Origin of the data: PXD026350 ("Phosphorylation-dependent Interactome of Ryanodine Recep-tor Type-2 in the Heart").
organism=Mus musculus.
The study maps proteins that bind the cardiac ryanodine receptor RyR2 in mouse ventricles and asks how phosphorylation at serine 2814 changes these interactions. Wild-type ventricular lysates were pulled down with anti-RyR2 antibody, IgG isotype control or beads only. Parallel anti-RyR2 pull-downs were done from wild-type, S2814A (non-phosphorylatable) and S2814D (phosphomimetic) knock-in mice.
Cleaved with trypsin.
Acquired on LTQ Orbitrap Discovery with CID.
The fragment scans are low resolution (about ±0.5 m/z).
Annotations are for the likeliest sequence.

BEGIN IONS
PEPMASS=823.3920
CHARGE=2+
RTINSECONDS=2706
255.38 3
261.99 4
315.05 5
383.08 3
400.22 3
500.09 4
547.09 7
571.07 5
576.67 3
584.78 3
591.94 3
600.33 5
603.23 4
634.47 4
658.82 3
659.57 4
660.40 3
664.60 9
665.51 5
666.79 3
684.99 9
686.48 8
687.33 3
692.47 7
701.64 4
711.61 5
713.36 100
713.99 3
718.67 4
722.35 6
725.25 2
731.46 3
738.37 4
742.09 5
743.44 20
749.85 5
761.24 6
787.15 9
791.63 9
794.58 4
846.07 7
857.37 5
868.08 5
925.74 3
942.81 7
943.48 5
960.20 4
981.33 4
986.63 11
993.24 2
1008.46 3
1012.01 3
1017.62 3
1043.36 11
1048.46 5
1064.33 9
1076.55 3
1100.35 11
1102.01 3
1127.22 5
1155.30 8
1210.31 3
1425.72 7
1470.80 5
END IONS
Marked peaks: y4 (547.09) | y6 +PV (743.44) | y7 +N (857.37) | y8 +W (1043.36) | y9 +G (1100.35) | y11++ +DI (664.60) | y12 +P (1425.72) | y12++ (713.36) | b6 (603.23) | y3-H2O (400.22) | y6-H2O (725.25) | a7 (761.24)
Best hit: GYPDIGWNPVEGE[+57.0215]R (possible) or GYPD[+57.0215]IGWNPVEGER (unlikely) or GYPDIGWNPVE[+57.0215]GER (unlikely)
The fragments leave the site open.